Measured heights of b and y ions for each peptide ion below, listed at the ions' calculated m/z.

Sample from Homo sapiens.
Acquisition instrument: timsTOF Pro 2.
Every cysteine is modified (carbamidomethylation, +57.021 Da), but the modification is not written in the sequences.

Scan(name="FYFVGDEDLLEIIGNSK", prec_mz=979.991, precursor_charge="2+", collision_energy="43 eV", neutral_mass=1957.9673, data={405.2092: (100, "y4"), 458.2074: (72, "b3"), 311.1390: (49, "b2"), 973.3938: (41, "b8"), 1402.7061: (40, "y13"), 1328.6045: (39, "b11"), 1101.6150: (37, "y10"), 348.1877: (36, "y3"), 557.2758: (35, "b4"), 1501.7744: (35, "y14"), 518.2933: (34, "y5"), 1199.5619: (31, "b10"), 631.3774: (26, "y6"), 1230.6576: (19, "y11"), 729.3243: (17, "b6"), 1648.8429: (12, "y15"), 760.4199: (10, "y7"), 873.5040: (9, "y8"), 1345.6846: (9, "y12")})

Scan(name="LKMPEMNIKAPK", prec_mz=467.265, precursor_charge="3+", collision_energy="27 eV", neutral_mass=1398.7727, data={514.2839: (100, "y9²⁺"), 373.2268: (69, "b3"), 556.3817: (58, "y5"), 599.3221: (48, "b5"), 242.1863: (45, "b2"), 244.1656: (34, "y2"), 443.2976: (34, "y4"), 670.4246: (26, "y6"), 315.2027: (25, "y3"), 465.7575: (25, "y8²⁺"), 730.3626: (25, "b6"), 930.5077: (14, "y8"), 801.4651: (11, "y7")})

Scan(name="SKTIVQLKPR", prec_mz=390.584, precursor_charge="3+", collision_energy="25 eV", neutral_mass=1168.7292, data={740.4777: (100, "y6"), 513.3508: (89, "y4"), 370.7425: (79, "y6²⁺"), 272.1717: (78, "y2"), 175.1190: (52, "y1"), 400.2667: (48, "y3"), 641.4093: (46, "y5"), 317.1819: (37, "b3"), 430.2660: (35, "b4"), 427.2845: (23, "y7²⁺"), 477.8084: (22, "y8²⁺"), 529.3344: (20, "b5"), 770.4771: (19, "b7"), 853.5618: (10, "y7")})

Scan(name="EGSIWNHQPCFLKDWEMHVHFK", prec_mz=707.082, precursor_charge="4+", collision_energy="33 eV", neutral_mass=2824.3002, data={667.3674: (100, "y5"), 431.2401: (52, "y3"), 530.3085: (46, "y4"), 1113.5299: (45, "y8"), 1001.4767: (42, "y15²⁺"), 274.1034: (24, "b3"), 334.1874: (24, "y5²⁺"), 1616.8042: (23, "y12"), 678.8295: (22, "y10²⁺"), 1228.5568: (22, "y9"), 614.7820: (21, "y9²⁺"), 464.2289: (20, "y7²⁺"), 808.9058: (17, "y12²⁺"), 952.4272: (11, "b8"), 937.4474: (10, "y14²⁺"), 1356.6517: (10, "y10"), 294.1812: (9, "y2"), 798.4080: (9, "y6")})

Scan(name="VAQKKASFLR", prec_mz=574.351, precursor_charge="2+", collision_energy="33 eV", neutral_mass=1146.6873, data={593.3406: (100, "y5"), 721.4355: (95, "y6"), 435.2714: (48, "y3"), 522.3035: (46, "y4"), 849.5305: (45, "y7"), 626.3984: (44, "b6"), 299.1714: (26, "b3"), 977.5891: (23, "y8"), 555.3613: (11, "b5")})

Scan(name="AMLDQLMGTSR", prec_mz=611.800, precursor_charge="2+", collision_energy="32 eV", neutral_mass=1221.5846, data={792.4033: (100, "y7"), 551.2606: (85, "y5"), 420.2201: (70, "y4"), 907.4302: (68, "y8"), 664.3447: (61, "y6"), 262.1510: (29, "y2"), 316.1689: (27, "b3"), 672.3385: (26, "b6"), 1020.5143: (23, "y9"), 363.1987: (19, "y3"), 1151.5547: (18, "y10"), 961.4482: (7, "b9")})

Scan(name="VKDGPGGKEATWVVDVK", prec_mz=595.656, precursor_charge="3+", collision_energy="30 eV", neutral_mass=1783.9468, data={663.3461: (100, "b13²⁺"), 460.2766: (68, "y4"), 721.8856: (59, "y14²⁺"), 693.3748: (54, "y13²⁺"), 770.3937: (54, "b15²⁺"), 917.5091: (41, "y8"), 246.1812: (35, "y2"), 559.3450: (30, "y5"), 779.3990: (29, "y15²⁺"), 361.2082: (27, "y3"), 1046.5516: (27, "y9"), 613.8118: (26, "b12²⁺"), 343.1976: (23, "b3"), 611.3148: (23, "b7"), 745.4243: (20, "y6"), 843.4465: (10, "y16²⁺"), 939.4894: (10, "b10")})

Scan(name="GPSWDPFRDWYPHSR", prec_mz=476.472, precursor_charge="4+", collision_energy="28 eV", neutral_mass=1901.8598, data={262.1510: (100, "y2"), 543.2198: (97, "b5"), 496.2627: (89, "y4"), 399.2099: (76, "y3"), 738.3444: (56, "y11²⁺"), 680.8309: (41, "y10²⁺"), 845.4053: (38, "y6"), 632.3045: (15, "y9²⁺")})

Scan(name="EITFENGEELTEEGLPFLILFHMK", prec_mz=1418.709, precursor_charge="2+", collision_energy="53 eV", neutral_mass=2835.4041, data={1315.7595: (100, "y11"), 788.4487: (85, "y6"), 675.3647: (83, "y5"), 1444.8021: (55, "y12"), 920.3996: (53, "b8"), 1578.6805: (53, "b14"), 1674.8923: (51, "y14")})

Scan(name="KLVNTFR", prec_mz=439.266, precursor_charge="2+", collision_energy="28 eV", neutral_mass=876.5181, data={537.2780: (100, "y4"), 556.3453: (65, "b5"), 423.2350: (57, "y3"), 322.1874: (54, "y2"), 749.4304: (46, "y6"), 341.2547: (12, "b3")})

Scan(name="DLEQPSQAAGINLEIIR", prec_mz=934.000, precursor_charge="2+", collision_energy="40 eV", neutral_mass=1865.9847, data={1381.7798: (100, "y13"), 998.5993: (69, "y9"), 1069.6365: (50, "y10"), 486.2195: (49, "b4"), 530.3297: (46, "y4"), 358.1609: (45, "b3"), 940.4371: (41, "b9"), 798.3629: (39, "b7"), 757.4567: (36, "y6"), 869.4000: (32, "b8"), 1284.7271: (31, "y12"), 288.2030: (25, "y2"), 643.4138: (23, "y5"), 229.1183: (20, "b2"), 870.5407: (17, "y7"), 670.3043: (12, "b6"), 401.2871: (10, "y3"), 1197.6949: (9, "y11"), 927.5622: (8, "y8"), 1110.5426: (8, "b11"), 1337.6696: (8, "b13")})

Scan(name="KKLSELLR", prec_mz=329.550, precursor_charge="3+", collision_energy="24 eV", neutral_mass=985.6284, data={288.2030: (100, "y2"), 257.1972: (90, "b2"), 530.3297: (72, "y4"), 586.3559: (72, "b5"), 401.2871: (66, "y3"), 617.3617: (62, "y5")})

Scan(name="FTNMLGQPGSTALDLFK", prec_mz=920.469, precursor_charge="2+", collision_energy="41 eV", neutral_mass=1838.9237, data={1048.5674: (100, "y10"), 522.2922: (79, "y4"), 1233.6473: (72, "y12"), 494.2068: (70, "b4"), 792.3709: (69, "b7"), 1346.7314: (63, "y13"), 363.1663: (62, "b3"), 1318.6460: (56, "b13"), 1134.5248: (48, "b11"), 407.2653: (36, "y3"), 635.3763: (30, "y5"), 807.4611: (26, "y7"), 1176.6260: (25, "y11"), 951.5146: (14, "y9"), 607.2908: (12, "b5"), 664.3123: (12, "b6")})

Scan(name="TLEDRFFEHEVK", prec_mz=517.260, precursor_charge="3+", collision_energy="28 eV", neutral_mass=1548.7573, data={668.3200: (100, "y10²⁺"), 652.7990: (98, "b10²⁺"), 603.7988: (81, "y9²⁺"), 375.2238: (66, "y3"), 615.3097: (64, "b5"), 588.2776: (60, "b9²⁺"), 512.2827: (57, "y4"), 724.8621: (57, "y11²⁺"), 1038.4891: (51, "b8"), 246.1812: (23, "y2"), 788.3937: (21, "y6")})